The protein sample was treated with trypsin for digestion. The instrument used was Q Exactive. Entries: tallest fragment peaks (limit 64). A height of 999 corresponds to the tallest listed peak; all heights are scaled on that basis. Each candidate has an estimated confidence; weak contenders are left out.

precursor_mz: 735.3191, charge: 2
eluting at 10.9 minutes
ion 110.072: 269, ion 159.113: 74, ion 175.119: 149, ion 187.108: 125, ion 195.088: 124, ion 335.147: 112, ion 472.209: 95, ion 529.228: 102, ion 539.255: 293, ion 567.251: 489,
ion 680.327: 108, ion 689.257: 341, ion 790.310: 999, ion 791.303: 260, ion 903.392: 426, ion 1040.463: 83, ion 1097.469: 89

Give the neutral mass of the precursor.
Multiplying (m/z − 1.00728) by 2 gives a neutral mass of 1468.624 Da.

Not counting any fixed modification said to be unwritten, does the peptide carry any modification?
Yes, it carries carbamidomethylation on C9 and carbamidomethylation on C12.

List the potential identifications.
{"VSGEGHITC[+57.0215]GHC[+57.0215]R": "firm"}

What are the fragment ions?
175.119 y1, 335.147 y2, 472.209 y3, 529.228 y4, 689.257 y5, 790.310 y6, 903.392 y7, 1040.463 y8, 1097.469 y9, 187.108 b2, 567.251 b6, 680.327 b7, 159.113 a2, 539.255 a6, 195.088 int(GH), 110.072 imm. H